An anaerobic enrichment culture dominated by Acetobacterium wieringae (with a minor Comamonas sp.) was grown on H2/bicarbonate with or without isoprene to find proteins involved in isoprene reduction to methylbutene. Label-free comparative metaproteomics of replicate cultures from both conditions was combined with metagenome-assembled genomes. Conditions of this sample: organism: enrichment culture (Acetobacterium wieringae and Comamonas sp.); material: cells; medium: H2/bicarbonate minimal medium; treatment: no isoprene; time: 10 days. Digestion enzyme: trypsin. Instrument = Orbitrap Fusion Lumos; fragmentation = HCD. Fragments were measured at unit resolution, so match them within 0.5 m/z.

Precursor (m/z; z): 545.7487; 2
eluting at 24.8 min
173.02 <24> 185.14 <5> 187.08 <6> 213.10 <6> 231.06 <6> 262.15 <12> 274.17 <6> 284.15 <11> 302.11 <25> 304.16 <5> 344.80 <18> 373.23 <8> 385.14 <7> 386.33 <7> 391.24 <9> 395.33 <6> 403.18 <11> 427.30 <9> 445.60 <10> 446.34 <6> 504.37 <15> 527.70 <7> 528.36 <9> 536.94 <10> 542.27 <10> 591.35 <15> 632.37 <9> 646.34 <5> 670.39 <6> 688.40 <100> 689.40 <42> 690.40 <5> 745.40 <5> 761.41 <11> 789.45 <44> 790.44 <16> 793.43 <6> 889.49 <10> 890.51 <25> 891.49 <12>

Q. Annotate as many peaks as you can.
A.
262.15  y2+
391.24  y3+
504.37  y4+
591.35  y5+
688.40  y6+
344.80  y6++
789.45  y7+
395.33  y7++
173.02  b2+
302.11  b3+
403.18  b4+
373.23  y3-H2O+
670.39  y6-H2O+
284.15  b3-H2O+
385.14  b4-H2O+
274.17  a3+
536.94  precursor-H2O++
689.40  y6+ iso1
790.44  y7+ iso1

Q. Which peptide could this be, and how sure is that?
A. DGETPSLEDK (confident, 99%)

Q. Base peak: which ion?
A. m/z 688.40 is y6+: the last 6 residues (PSLEDK), charge 1+.